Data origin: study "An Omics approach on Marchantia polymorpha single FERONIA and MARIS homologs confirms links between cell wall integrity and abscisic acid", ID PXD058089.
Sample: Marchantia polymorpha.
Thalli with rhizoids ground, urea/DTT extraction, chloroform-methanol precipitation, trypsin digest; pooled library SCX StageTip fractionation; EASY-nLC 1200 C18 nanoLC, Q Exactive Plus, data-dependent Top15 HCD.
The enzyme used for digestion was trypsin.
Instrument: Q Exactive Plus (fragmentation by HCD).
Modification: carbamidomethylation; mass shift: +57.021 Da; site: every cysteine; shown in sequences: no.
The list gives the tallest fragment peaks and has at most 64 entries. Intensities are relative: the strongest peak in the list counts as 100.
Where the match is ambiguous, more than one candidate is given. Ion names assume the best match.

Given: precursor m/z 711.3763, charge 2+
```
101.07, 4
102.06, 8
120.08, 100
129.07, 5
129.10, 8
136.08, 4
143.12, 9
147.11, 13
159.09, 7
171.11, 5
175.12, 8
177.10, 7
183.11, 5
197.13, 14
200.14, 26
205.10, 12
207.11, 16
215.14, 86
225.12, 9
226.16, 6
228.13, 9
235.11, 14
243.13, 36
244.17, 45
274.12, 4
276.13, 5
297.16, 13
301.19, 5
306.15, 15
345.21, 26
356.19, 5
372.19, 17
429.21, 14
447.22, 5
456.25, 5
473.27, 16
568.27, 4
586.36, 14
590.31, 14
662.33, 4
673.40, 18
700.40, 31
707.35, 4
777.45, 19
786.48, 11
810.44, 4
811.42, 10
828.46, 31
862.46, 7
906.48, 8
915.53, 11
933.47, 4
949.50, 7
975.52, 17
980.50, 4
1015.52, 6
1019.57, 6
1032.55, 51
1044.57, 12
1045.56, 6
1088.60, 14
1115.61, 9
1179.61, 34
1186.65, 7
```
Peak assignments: y1 at 147.11; y2 at 244.17; y3 at 345.21; y4 at 473.27; y6 at 700.40; y7 at 828.46; y8 at 975.52; y9 at 1032.55; y10 at 1179.61; y10^2+ at 590.31; b2 at 243.13; y1-18 at 129.10; y2-18 at 226.16; y4-17 at 456.25; y7-18 at 810.44; y7-17 at 811.42; y9-17 at 1015.52; b2-18 at 225.12; b3-18 at 372.19; b4-18 at 429.21; a1 at 102.06; a2 at 215.14; int. FG-28 at 177.10; int. NI-28 at 200.14; int. FG at 205.10; int. NI at 228.13; int. FQ at 276.13; int. QNI at 356.19; immonium Q at 101.07; immonium F at 120.08
Top candidate: EIFGFQNIQTPK (0.99)
Calculated monoisotopic mass: 1420.7351 Da | Precursor mass error: +2.1 ppm | Organism: Marchantia polymorpha | Observed mass: 1420.738 Da | Stretches of unproven order: E1-I2, N7-I8
Likely co-fragmented peptide: SFAAEEISAQVLR (2+), giving y1 at 175.12; b2 at 235.11; b3 at 306.15; y5 at 586.36; y6 at 673.40; y7 at 786.48; y8 at 915.53; y9 at 1044.57; y10 at 1115.61; y11 at 1186.65